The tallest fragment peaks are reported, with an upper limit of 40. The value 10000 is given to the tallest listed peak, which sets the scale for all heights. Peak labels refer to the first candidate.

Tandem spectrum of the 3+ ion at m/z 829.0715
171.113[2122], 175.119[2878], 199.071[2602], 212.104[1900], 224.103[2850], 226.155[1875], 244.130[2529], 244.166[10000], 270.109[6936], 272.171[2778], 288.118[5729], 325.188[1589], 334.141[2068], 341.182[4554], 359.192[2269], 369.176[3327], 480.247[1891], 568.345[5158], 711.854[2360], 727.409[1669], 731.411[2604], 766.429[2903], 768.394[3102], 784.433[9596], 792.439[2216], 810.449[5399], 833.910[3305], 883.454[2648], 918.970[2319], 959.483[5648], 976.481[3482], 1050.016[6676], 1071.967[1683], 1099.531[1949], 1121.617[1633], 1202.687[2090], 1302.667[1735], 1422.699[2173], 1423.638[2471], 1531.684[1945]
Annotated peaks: [(171.113, "internal AV"), (199.071, "b2-H2O+"), (212.104, "internal PN"), (226.155, "y2-H2O+"), (244.166, "y2+"), (270.109, "b3-H2O+"), (288.118, "b3+"), (325.188, "internal PNI"), (334.141, "internal FDA"), (369.176, "b4-H2O+"), (568.345, "y5+"), (711.854, "y12++"), (731.411, "y6+"), (768.394, "y13++"), (833.910, "y14++"), (883.454, "y15++"), (918.970, "y16++"), (976.481, "y17++"), (1050.016, "y18++"), (1422.699, "y12+")]
Putative IDs: {"ESAVFDAVMIC[+71.0371]SGHHVYPNIPK": "99%"}
Molecular formula: C111H169N29O32S2; Calculated mass: 2484.1930 Da; Mass error: -0.1 ppm; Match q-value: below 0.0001; Measured neutral mass: 2484.193 Da

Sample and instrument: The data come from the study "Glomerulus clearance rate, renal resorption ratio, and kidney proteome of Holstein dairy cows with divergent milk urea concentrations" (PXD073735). In terms of species, the sample is from Bos taurus. Cleaved with trypsin. The mass spectrometer used for acquisition was Q Exactive HF.